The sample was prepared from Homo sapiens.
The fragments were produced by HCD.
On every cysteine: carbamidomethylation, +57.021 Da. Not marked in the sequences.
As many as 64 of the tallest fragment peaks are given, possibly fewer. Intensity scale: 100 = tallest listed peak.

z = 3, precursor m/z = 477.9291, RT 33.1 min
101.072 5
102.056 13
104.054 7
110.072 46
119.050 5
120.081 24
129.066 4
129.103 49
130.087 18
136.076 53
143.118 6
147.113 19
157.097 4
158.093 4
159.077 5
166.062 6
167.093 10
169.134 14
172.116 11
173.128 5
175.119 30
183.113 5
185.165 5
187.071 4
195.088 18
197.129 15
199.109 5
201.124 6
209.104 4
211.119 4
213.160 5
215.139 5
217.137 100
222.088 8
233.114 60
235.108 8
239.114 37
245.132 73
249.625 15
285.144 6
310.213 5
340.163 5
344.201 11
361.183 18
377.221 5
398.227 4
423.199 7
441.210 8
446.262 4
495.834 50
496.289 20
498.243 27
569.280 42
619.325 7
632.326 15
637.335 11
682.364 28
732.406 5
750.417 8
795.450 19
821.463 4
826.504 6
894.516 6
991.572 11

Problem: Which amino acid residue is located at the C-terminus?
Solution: R = arginine.

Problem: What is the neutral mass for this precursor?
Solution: 1430.765 Da, where the mass equals 3 times (m/z − 1.00728).

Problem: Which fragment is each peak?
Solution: 175.119 is y1+ +R; 361.183 is y3+ +GE; 498.243 is y4+ +H; 249.625 is y4++; 569.280 is y5+ +A; 285.144 is y5++; 682.364 is y6+ +L; 795.450 is y7+ +L; 398.227 is y7++; 894.516 is y8+ +V; 991.572 is y9+ +P; 496.289 is y9++; 239.114 is b2+ +TH; 340.163 is b3+ +T; 441.210 is b4+ +T; 637.335 is b6+ +PV; 750.417 is b7+ +L; 158.093 is y1-NH3+; 423.199 is b4-H2O+; 619.325 is b6-H2O+; 732.406 is b7-H2O+; 211.119 is a2+; 310.213 is int. PVL; 102.056 is immonium E; 110.072 is immonium H

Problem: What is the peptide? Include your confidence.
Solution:
- THTTPVLLAHGER - 0.99

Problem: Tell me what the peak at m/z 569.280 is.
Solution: Peak m/z 569.280 -> y5+: the last 5 residues (AHGER), charge 1+.

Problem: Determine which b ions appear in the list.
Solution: b2, b3, b4, b6 and b7.